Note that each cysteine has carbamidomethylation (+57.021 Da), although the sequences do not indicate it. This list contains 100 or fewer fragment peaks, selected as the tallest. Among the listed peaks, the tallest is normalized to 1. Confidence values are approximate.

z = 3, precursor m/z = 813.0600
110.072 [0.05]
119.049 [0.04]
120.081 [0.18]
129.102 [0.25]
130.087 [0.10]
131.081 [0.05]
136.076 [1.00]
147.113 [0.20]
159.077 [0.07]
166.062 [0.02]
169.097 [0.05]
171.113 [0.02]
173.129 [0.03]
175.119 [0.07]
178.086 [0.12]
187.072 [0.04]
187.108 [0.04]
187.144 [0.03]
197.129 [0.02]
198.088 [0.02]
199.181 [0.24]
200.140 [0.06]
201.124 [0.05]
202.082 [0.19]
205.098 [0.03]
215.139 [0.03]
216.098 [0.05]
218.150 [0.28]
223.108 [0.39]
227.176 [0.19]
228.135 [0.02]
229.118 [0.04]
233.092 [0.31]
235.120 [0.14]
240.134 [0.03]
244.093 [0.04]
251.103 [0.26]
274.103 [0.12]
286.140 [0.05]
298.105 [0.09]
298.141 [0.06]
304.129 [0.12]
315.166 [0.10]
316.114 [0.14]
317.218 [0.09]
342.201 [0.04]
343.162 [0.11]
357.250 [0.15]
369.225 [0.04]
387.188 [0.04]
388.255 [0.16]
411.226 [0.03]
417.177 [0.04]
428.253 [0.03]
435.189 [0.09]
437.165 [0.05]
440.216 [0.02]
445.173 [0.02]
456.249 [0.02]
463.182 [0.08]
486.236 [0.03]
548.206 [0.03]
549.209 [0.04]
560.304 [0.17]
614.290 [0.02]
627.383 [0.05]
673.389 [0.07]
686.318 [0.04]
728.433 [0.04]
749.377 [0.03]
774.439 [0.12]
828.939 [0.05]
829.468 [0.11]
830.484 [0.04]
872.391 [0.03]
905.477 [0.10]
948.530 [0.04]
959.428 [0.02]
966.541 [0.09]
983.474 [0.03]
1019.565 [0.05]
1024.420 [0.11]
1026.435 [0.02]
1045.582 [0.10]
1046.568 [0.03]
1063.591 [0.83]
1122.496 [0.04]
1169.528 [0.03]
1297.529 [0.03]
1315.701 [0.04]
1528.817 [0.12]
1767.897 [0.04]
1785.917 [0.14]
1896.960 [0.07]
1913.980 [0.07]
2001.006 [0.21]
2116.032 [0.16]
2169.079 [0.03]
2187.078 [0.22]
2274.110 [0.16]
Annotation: y1 147.113, y2 218.150, y3 317.218, y4 388.255, y6 560.304, y7 673.389, y8 774.439, y9 905.477, y13 1315.701, y15 1528.817, y16^2 828.939, y17 1785.917, y18 1913.980, y19 2001.006, y20 2116.032, y21 2187.078, y22 2274.110, b2 251.103, b4 437.165, y1-H2O 129.102, y1-NH3 130.087, y2-H2O 200.140, y2-NH3 201.124, y17-H2O 1767.897, y18-NH3 1896.960, y21-H2O 2169.079, b2-H2O 233.092, b3-H2O 304.129, b18-NH3^2 959.428, a2 223.108, internal-SA-CO 131.081, internal-SA 159.077, internal-PA 169.097, internal-IG 171.113, internal-AD 187.072, internal-TI-CO 187.144, internal-TI-H2O 197.129, internal-SQ-H2O 198.088, internal-TI 215.139, internal-SQ 216.098, internal-GDA 244.093, internal-SAD 274.103, internal-IGD 286.140, internal-PAE 298.141, internal-GDAV 343.162, internal-TIGD 387.188, internal-PAEI 411.226, Imm-Y 136.076
Interpretation: YSADSQEQGRPAEIMTIGDAVAK
P(correct): 99%
Formula: C102H165N29O38S
Monoisotopic mass: 2436.1591 Da
Error: -0.4 ppm
Intensity explained: 59%
Bond coverage: 17 of 22
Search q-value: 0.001
Order taken from the database: G9-R10, P11-I14, G18-D19

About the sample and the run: Species listed for the study: Spodoptera frugiperda and Trichoplusia ni. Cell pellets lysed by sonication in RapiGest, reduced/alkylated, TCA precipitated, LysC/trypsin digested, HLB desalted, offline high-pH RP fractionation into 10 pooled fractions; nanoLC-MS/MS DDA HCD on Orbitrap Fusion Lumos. Recorded for this sample: strain: Sf21; material: cells; extract: tryptic peptides, high pH reversed-phase prefractionated; method: MaxQuant Andromeda peak list, HCD FTMS. Protease for the digest: trypsin. The peak lists were processed by MaxQuant, which moves fragments of known charge to their 1+ m/z.